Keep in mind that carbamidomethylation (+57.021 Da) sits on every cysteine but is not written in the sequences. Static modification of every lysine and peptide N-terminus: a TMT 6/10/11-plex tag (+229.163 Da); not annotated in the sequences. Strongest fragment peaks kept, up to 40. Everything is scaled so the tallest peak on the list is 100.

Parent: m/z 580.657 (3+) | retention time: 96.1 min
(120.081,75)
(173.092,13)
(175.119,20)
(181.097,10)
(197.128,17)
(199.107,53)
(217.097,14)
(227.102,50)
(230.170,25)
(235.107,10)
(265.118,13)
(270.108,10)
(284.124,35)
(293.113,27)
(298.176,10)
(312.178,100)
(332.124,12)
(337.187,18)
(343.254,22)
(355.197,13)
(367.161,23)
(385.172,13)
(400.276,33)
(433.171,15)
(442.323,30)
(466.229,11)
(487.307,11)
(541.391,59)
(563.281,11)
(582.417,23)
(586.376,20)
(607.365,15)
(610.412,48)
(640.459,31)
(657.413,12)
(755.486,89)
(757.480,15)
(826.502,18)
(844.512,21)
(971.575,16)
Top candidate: LGPLFSLLNEN[Deamidated]HR
Confidence: favoured, 80%
Could also be: LGPLFSLLN[Deamidated]ENHR - outside chance, 15%
Localization is not certain.
Organism: Homo sapiens
Peak annotations (first sequence): immonium F at 120.081; y1 at 175.119; tag ion at 230.170; y2 at 312.178; b1 at 343.254; b2 at 400.276; a4 at 582.417; b4 at 610.412; b5 at 757.480; b6-H2O at 826.502; b6 at 844.512

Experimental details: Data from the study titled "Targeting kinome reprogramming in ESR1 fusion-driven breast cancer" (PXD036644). Species in the dataset: Homo sapiens and Mus musculus. The sample: material: patient-derived xenograft tumor; clinical group: ER-positive breast cancer; fraction: 05. Enzyme: trypsin. Fragment spectra were generated by HCD and measured on LTQ Orbitrap.